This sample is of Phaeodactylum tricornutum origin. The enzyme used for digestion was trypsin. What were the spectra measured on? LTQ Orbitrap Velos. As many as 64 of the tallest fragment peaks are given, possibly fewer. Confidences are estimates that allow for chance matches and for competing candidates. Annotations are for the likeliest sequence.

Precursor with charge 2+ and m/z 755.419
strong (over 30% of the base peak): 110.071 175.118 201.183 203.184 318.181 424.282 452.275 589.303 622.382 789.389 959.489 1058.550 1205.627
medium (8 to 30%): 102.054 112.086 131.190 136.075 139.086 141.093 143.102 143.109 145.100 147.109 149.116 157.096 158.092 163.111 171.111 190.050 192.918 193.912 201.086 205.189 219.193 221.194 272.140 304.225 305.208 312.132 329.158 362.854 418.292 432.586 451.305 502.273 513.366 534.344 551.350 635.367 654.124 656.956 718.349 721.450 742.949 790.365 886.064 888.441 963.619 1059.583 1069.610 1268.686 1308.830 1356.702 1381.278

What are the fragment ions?
  175.118 y1 +R
  502.273 y5
  589.303 y6 +S
  718.349 y7 +E
  789.389 y8 +A
  888.441 y9 +V
  959.489 y10 +A
  1058.550 y11 +V
  452.275 b1 +(itraq8)-F
  551.350 b2 +V
  622.382 b3 +A
  721.450 b4 +V
  158.092 y1-NH3
  272.140 y2-NH3
  329.158 y3-NH3
  424.282 a1
  102.054 immonium E
  112.086 immonium R-NH3

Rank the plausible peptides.
1. (itraq8)-FVAVAESGVGNR - 0.99

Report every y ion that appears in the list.
y1, y5, y6, y7, y8, y9, y10 and y11.

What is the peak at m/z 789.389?
The peak at m/z 789.389 comes from y8, that is, the last 8 residues (AESGVGNR), charge 1+.

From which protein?
Uncharacterized protein (PTTT1_LOCUS32591, A0A8J9X8S0), residues 155 to 166.